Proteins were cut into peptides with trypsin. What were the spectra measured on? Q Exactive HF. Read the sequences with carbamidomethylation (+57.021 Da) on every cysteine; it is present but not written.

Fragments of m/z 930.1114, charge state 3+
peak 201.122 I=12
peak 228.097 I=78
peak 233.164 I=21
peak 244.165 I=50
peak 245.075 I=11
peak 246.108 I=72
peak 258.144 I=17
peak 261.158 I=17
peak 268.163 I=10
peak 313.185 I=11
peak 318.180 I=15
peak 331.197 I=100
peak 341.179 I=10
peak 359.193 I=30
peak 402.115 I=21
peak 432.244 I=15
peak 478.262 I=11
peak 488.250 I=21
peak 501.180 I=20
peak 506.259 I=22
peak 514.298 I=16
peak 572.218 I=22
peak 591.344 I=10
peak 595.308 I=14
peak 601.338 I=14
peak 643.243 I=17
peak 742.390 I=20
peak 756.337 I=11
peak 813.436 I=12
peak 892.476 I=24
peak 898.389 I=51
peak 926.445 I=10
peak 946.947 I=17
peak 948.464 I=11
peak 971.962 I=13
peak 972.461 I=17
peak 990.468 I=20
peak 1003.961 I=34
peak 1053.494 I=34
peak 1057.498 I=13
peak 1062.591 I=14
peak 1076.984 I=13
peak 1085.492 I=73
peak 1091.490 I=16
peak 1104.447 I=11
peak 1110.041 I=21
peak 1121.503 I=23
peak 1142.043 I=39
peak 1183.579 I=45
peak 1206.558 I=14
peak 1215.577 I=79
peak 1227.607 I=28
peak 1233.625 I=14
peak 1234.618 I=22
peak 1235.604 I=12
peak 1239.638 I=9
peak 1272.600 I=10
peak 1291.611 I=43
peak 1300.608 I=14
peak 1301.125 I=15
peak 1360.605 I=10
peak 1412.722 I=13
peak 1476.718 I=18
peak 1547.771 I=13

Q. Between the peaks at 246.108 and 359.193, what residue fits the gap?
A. For a gap of 113.085, the match is leucine or isoleucine (L/I), with residue mass 113.084.

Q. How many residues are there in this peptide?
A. Residue count: 25.

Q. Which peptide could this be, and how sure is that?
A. TSGIFLYNSEEAGKGLMTM(+15.99)FYTSPK (95%)

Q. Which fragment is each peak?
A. 331.197: y3+; 1215.577: y21++; 228.097: b3-H2O+; 1085.492: y19++; 246.108: b3+; 244.165: y2+; 1183.579: y21-CH4SO++; 1291.611: y11+; 1142.043: y20++; 1053.494: y19-CH4SO++; 1003.961: y18++; 359.193: b4+; 1227.607: y11-CH4SO+; 1121.503: y9+; 506.259: b5+; 1110.041: y20-CH4SO++; 488.250: b5-H2O+; 233.164: int IF-CO; 990.468: y8+; 742.390: y6+; 1476.718: y13+; 946.947: y17++; 261.158: int IF; 972.461: y8-H2O+; 258.144: int SGI; 432.244: y4+; 318.180: int GIF; 1300.608: y23++; 1206.558: y21-H2O++; 595.308: y5+; 601.338: b6-H2O+; 1412.722: y13-CH4SO+; 1057.498: y9-CH4SO+; 1547.771: y14+; 971.962: y18-CH4SO++; 1076.984: y19-NH3++; 313.185: y3-H2O+; 341.179: b4-H2O+

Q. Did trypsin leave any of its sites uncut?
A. Missed cleavages: 1; C-terminal to K14.